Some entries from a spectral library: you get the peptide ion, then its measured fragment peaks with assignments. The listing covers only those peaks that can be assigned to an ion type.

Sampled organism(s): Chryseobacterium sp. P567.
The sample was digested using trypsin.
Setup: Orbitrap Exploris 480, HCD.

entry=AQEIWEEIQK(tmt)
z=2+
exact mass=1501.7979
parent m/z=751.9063
# mass/charge;RelativeIntensity;assignment
159.09;22;W immonium
172.11;4;a2+
183.08;31;b2-NH3+
200.10;90;b2+
215.14;8;internal-EI-CO
230.17;32;intact tag
241.08;7;internal-EE-H2O
243.13;5;internal-EI
258.11;9;internal-QE
259.09;4;internal-EE
272.18;4;internal-IW-CO
300.17;6;internal-IW
301.15;3;a3+
312.12;15;b3-NH3+
316.13;11;internal-WE
329.15;100;b3+
371.19;6;internal-QEI
376.28;60;y1+
414.23;6;a4+
425.20;4;b4-NH3+
429.21;6;internal-EIW
442.23;10;b4+
445.17;13;internal-WEE
486.32;4;y2-H2O+
487.31;14;y2-NH3+
504.33;76;y2+
558.26;6;internal-EIWE
617.42;51;y3+
628.31;7;b5+
728.45;9;y4-H2O+
746.46;56;y4+
757.35;4;b6+
857.49;9;y5-H2O+
875.50;66;y5+
1043.57;3;y6-H2O+
1044.55;5;y6-NH3+
1061.58;89;y6+
1174.67;16;y7+
1303.71;9;y8+
Certainty: confident, 99%

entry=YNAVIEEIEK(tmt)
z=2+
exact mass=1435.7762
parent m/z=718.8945
# mass/charge;RelativeIntensity;assignment
136.08;38;Y immonium
143.12;4;internal-AV-CO
158.09;3;internal-NA-CO
171.11;4;internal-AV
185.16;4;internal-VI-CO
186.09;7;internal-NA
213.16;3;internal-VI
215.14;4;internal-IE-CO
230.17;24;intact tag
243.13;7;internal-IE
250.12;6;a2+
259.09;4;internal-EE
261.09;10;b2-NH3+
278.11;94;b2+
284.20;2;internal-AVI
285.16;12;internal-NAV
321.16;2;a3+
331.14;4;b3-H2O+
332.12;3;b3-NH3+
342.20;2;internal-VIE
349.15;100;b3+
354.17;2;internal-IEE-H2O
372.18;6;internal-IEE
376.28;41;y1+
398.24;3;internal-NAVI
420.22;11;a4+
431.19;4;b4-NH3+
448.22;11;b4+
471.25;2;internal-VIEE
487.31;5;y2-H2O+
505.32;49;y2+
618.40;40;y3+
729.43;9;y4-H2O+
747.44;38;y4+
858.48;11;y5-H2O+
876.49;67;y5+
971.56;3;y6-H2O+
989.57;77;y6+
1088.64;14;y7+
1159.68;8;y8+
Certainty: confident, 99%